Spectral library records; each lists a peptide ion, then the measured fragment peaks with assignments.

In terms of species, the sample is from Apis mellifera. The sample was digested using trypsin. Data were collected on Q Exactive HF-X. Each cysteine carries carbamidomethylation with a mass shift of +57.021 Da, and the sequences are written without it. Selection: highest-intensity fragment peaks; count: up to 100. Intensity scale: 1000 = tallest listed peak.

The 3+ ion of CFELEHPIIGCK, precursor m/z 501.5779
102.0548	100 E immonium
108.5267	40
110.0715	577 H immonium
120.0810	365 F immonium
123.8690	48
129.1022	347 y(1)-H2O
130.0862	110 y(1)-NH3
133.0429	350 a(1)
136.0758	106
143.1174	81
144.5195	49
147.1131	184 y(1)
155.1178	83
159.0918	51
161.0377	70
163.0331	59
164.6400	43
167.8023	46
175.1184	63
183.1491	150 int(PI-CO)
199.1807	58
200.1392	522
211.1451	104 int(PI)
215.1393	103
221.1040	62
228.1346	210
235.0899	84
249.0981	94 int(EH-H2O)
249.1239	53 int(FE-CO)
263.0851	275
266.6990	54
267.1092	92 int(EH)
277.1182	78 int(FE)
280.1116	556 a(2)
301.2822	74
307.1238	56
307.1437	76 y(2)
308.1060	86 b(2)
319.1837	61
344.1962	113 y(6)++
364.1643	238 y(3)
380.1915	87 int(LEH)
384.7358	94
412.7245	158 y(7)++
416.7776	67
437.1487	163 b(3)
440.2706	80
445.2452	140
448.7283	79
449.2814	28
477.2490	323 y(4)
491.2245	144
509.2371	90 int(ELEH)
533.7869	168 y(9)++
572.2924	77
589.3065	235 y(10)-H2O++
590.3332	118 y(5)
598.3098	161 y(10)++
604.3086	64
651.7605	95
687.3872	1000 y(6)
718.2980	103
768.4667	163
775.1312	71
776.3293	472
809.3029	88
824.4474	85 y(7)
896.5618	139
953.4869	136 y(8)
1181.9922	81
Conf.: very strong

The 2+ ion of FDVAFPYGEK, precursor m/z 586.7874
101.0708	20
103.0549	12
110.0717	18
120.0812	742 F immonium
129.1028	49 y(1)-H2O
130.0865	16 y(1)-NH3
136.0760	60 Y immonium
141.1028	10
143.1185	33 int(VA-CO)
147.1133	46 y(1)
169.0978	11
171.1133	39 int(VA)
175.1195	27
186.1242	13
187.1079	36 int(DV-CO)
187.1446	30
191.1181	66 int(AF-CO)
199.1806	21
200.1397	129
204.1348	13
210.5872	14
215.1031	30 int(DV)
217.0976	123
217.1339	16 int(FP-CO)
219.1131	31 int(AF)
228.1351	85
233.1293	43 int(PY-CO)
235.1083	282 a(2)
235.1449	20
245.1291	21 int(FP)
248.1604	12
258.1453	13 y(2)-H2O
261.1237	39 int(PY)
263.1031	570 b(2)
273.1591	17
276.1565	14 y(2)
285.1560	75
286.1402	44 int(DVA)
288.2034	43
306.8829	11
311.1721	13
316.1667	36 int(AFP)
317.1762	23
318.1451	39 int(PYG)
328.1978	10
333.1779	191 y(3)
334.1392	11
356.1938	96
362.1711	163 b(3)
367.6798	11
370.6837	27 y(6)++
387.2028	23
405.2152	15 a(4)
408.1933	11 int(FPY)
410.1727	19
415.0959	14
419.1942	29
433.2085	22 b(4)
447.1879	138 int(PYGE)
455.2623	25
464.2185	19
464.8907	11
496.2413	75 y(4)
501.8885	11
502.3375	18
536.2504	16
550.6456	15
551.2570	15
568.3473	15
575.2824	57 y(5)-H2O
593.2947	1000 y(5)
612.2681	18
635.3219	13
656.3759	28
665.2947	13
670.0317	13
722.3533	43 y(6)-H2O
740.3623	457 y(6)
743.4677	12
764.3591	16
782.3419	14
811.3998	575 y(7)
893.3867	14
910.4696	320 y(8)
944.5690	25
970.1385	16
1025.4965	207 y(9)
Conf.: very strong